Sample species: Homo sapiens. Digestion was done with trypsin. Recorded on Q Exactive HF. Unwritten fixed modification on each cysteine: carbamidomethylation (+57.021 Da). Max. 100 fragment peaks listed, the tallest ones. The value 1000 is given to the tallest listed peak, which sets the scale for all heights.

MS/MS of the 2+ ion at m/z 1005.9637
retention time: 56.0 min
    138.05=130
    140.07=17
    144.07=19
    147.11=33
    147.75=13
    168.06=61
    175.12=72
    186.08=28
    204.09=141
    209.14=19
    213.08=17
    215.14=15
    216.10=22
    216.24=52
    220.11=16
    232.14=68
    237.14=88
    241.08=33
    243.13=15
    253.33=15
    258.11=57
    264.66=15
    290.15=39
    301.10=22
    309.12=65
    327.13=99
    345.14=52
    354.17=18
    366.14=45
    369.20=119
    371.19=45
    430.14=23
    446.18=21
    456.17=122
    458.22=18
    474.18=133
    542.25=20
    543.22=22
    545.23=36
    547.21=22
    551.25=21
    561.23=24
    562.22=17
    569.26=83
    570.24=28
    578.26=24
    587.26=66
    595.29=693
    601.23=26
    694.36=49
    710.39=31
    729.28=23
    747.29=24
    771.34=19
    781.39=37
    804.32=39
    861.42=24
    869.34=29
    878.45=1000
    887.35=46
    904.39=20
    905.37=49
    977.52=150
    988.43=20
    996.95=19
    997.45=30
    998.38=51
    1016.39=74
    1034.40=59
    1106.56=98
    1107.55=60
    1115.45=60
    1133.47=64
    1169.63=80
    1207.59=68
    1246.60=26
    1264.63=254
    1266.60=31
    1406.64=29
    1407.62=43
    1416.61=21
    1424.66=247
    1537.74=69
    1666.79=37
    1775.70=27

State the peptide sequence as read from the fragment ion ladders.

A precursor at m/z 1005.9637 with charge 2+ means a neutral mass of 2009.913 Da.

From the C-terminus, the y series, with water plus one proton (19.018) as its origin:
y1 175.12: +156.10 = R
y2 232.14: +57.02 = G
y3 369.20: +137.06 = H
y5 595.29: +226.09 = tentatively E + P, order unknown
y6 694.36: +99.07 = V
y7 781.39: +87.03 = S
y8 878.45: +97.06 = P
y9 977.52: +99.07 = V
y10 1106.56: +129.04 = E
y11 1207.59: +101.03 = T
y12 1264.63: +57.04 = G
y13 1424.66: +160.03 = C(+57.02)
y14 1537.74: +113.08 = L/I
y15 1666.79: +129.05 = E
The last y ion falls 344.13 short of MH+, which corresponds to an open gap

Starting from a proton (1.007), the b series reads from the N-terminus:
b? 345.14: +344.13 = an open gap
b? 474.18: +129.04 = E
b? 587.26: +113.08 = L/I
b? 747.29: +160.03 = C(+57.02)
b? 804.32: +57.03 = G
b? 905.37: +101.05 = T
b? 1034.40: +129.03 = E
b? 1133.47: +99.07 = V
b? 1416.61: +283.14 = tentatively P + W, order unknown

The steps fix [344.13 Da]ELCGTEVPSV[226.09 Da]HGR, where a mass stands for residues that they leave open. Each L may be isoleucine.

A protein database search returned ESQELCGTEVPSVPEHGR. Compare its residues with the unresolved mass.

344.13 = ESQ (calculated 344.133)
226.09 = PE (calculated 226.095)
Total: 2009.911 Da calculated, 2009.913 Da from the precursor.

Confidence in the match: 0.98
Marked peaks: {"y_1": 175.12, "EL-CO internal": 215.14, "SQ internal": 216.10, "y_2": 232.14, "EL internal": 243.13, "QE internal": 258.11, "b_3-H2O": 327.13, "b_3": 345.14, "y_3": 369.20, "QEL internal": 371.19, "b_4-H2O": 456.17, "SQEL internal": 458.22, "b_4": 474.18, "b_5-H2O": 569.26, "b_5-NH3": 570.24, "y_5-NH3": 578.26, "b_5": 587.26, "y_5": 595.29, "y_6": 694.36, "b_6-H2O": 729.28, "b_6": 747.29, "y_7": 781.39, "b_7": 804.32, "y_8-NH3": 861.42, "y_8": 878.45, "b_8-H2O": 887.35, "b_8": 905.37, "y_9": 977.52, "prec-H2O^2": 996.95, "prec-NH3^2": 997.45, "b_9-H2O": 1016.39, "b_9": 1034.40, "y_10": 1106.56, "b_10-H2O": 1115.45, "b_10": 1133.47, "y_11": 1207.59, "y_12-H2O": 1246.60, "y_12": 1264.63, "y_13-H2O": 1406.64, "y_13-NH3": 1407.62, "b_13": 1416.61, "y_13": 1424.66, "y_14": 1537.74, "y_15": 1666.79}